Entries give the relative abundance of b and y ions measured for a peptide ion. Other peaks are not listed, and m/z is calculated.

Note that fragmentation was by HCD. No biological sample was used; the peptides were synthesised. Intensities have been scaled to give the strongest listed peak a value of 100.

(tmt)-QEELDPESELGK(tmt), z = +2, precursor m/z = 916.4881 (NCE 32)
358.229; I=15 b1
376.276; I=13 y1
433.297; I=18 y2
487.271; I=14 b2
546.381; I=13 y3
616.314; I=20 b3
675.424; I=3 y4
729.398; I=11 b4
762.456; I=10 y5
844.425; I=100 b5
891.498; I=2 y6
988.551; I=91 y7
1070.520; I=6 b7
1103.578; I=8 y8
1157.552; I=1 b8
1216.662; I=6 y9
1286.595; I=5 b9
1345.705; I=5 y10
1399.679; I=4 b10
1456.700; I=2 b11
1474.747; I=6 y11

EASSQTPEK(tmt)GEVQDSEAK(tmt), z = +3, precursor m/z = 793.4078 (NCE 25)
201.087; I=3 b2
288.119; I=2 b3
376.276; I=13 y1
447.313; I=16 y2
453.740; I=6 y6++
503.210; I=5 b5
503.274; I=4 y7++
576.355; I=8 y3
594.309; I=4 b9++
604.257; I=17 b6
663.387; I=21 y4
687.341; I=9 b11++
736.875; I=9 b12++
774.935; I=9 y10++
778.414; I=25 y5
800.904; I=3 b13++
839.457; I=5 y11++
887.983; I=100 y12++
906.473; I=25 y6
938.507; I=42 y13++
1002.536; I=8 y14++
1005.541; I=13 y7
1046.052; I=6 y15++
1089.568; I=5 y16++
1191.605; I=9 y9
1472.743; I=2 b12

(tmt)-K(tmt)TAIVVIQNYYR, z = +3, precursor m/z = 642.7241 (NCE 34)
175.119; I=42 y1
294.218; I=12 b1++
338.182; I=4 y2
344.742; I=17 b2++
380.260; I=70 b3++
436.802; I=88 b4++
486.336; I=100 b5++
501.246; I=4 y3
535.871; I=79 b6++
592.413; I=33 b7++
615.289; I=9 y4
656.442; I=30 b8++
713.463; I=17 b9++
743.347; I=24 y5
794.995; I=6 b10++
856.431; I=27 y6
872.597; I=8 b4
955.500; I=24 y7
1054.568; I=21 y8
1070.734; I=6 b6
1167.652; I=8 y9

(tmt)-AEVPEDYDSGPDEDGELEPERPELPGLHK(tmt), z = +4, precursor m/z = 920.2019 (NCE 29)
257.171; I=10 y2++
301.207; I=5 b1
313.713; I=2 y3++
342.224; I=2 y4++
376.276; I=24 y1
390.750; I=19 y5++
425.929; I=1 y9+++
430.250; I=33 b2
447.292; I=4 y6++
513.335; I=17 y2
529.318; I=100 b3
560.340; I=2 y8++
582.003; I=1 y13+++
626.371; I=2 b4
638.390; I=7 y9++
644.025; I=4 y15+++
682.367; I=1 y16+++
683.440; I=4 y4
751.438; I=64 y11++
755.414; I=21 b5
780.493; I=19 y5
796.074; I=15 y19+++
815.082; I=6 y20+++
815.959; I=21 y12++
844.092; I=2 y21+++
870.441; I=64 b6
872.501; I=34 y13++
893.577; I=4 y6
937.023; I=8 y14++
965.533; I=47 y15++
1023.047; I=33 y16++
1033.504; I=14 b7
1087.568; I=15 y17++
1119.672; I=7 y8
1145.082; I=10 y18++
1148.531; I=31 b8
1193.608; I=23 y19++
1222.119; I=13 y20++
1235.563; I=17 b9
1265.635; I=13 y21++
1292.584; I=20 b10
1323.148; I=6 y22++
1393.112; I=1 b23++
1501.869; I=3 y11
1504.664; I=1 b12

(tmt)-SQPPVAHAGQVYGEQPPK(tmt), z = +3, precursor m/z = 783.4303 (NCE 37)
237.168; I=2 y2++
285.694; I=6 y3++
317.202; I=9 b1
376.276; I=63 y1
445.261; I=36 b2
473.328; I=40 y2
473.769; I=54 b7++
509.288; I=35 b8++
524.287; I=2 y7++
537.798; I=36 b9++
542.314; I=6 b3
570.381; I=100 y3
573.821; I=2 y8++
601.828; I=82 b10++
639.366; I=12 b4
651.362; I=27 b11++
698.440; I=6 y4
732.893; I=6 b12++
738.435; I=27 b5
761.404; I=11 b13++
770.409; I=3 y12++
809.472; I=66 b6
825.925; I=11 b14++
827.482; I=3 y5
884.504; I=21 y6
889.955; I=4 b15++
946.531; I=8 b7
1017.568; I=5 b8
1047.567; I=16 y7
1074.589; I=3 b9
1146.636; I=3 y8
1331.716; I=3 y10
1402.753; I=3 y11

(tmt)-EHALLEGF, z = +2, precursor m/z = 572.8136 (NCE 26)
166.086; I=20 y1
223.108; I=17 y2
340.700; I=71 b4++
352.150; I=12 y3
359.213; I=4 b1
397.242; I=55 b5++
461.763; I=100 b6++
465.234; I=11 y4
490.274; I=55 b7++
496.272; I=13 b2
567.309; I=48 b3
578.318; I=3 y5
680.393; I=82 b4
793.477; I=57 b5
922.520; I=23 b6
979.541; I=9 b7

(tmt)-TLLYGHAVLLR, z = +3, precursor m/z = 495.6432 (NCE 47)
175.119; I=51 y1
288.203; I=9 y2
331.218; I=72 b1
354.729; I=4 y6++
401.287; I=12 y3
444.302; I=100 b2
457.768; I=5 b6++
493.287; I=2 b7++
500.355; I=25 y4
557.386; I=70 b3
571.393; I=44 y5
708.452; I=4 y6
720.449; I=18 b4
765.473; I=7 y7
777.471; I=26 b5
928.536; I=2 y8

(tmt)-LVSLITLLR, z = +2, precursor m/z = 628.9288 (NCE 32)
175.119; I=100 y1
288.203; I=7 y2
343.254; I=77 b1
401.287; I=5 y3
442.323; I=42 b2
502.335; I=12 y4
529.355; I=15 b3
615.419; I=12 y5
642.439; I=38 b4
728.503; I=10 y6
755.523; I=48 b5
815.535; I=55 y7
856.570; I=56 b6
914.603; I=96 y8
969.655; I=37 b7
1082.739; I=33 b8

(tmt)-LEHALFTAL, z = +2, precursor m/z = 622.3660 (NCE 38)
132.102; I=2 y1
203.139; I=4 y2
304.187; I=1 y3
340.700; I=100 b4++
343.254; I=2 b1
397.242; I=35 b5++
470.776; I=5 b6++
472.297; I=12 b2
521.300; I=1 b7++
556.819; I=1 b8++
609.356; I=14 b3
680.393; I=18 b4
793.477; I=7 b5
940.545; I=1 b6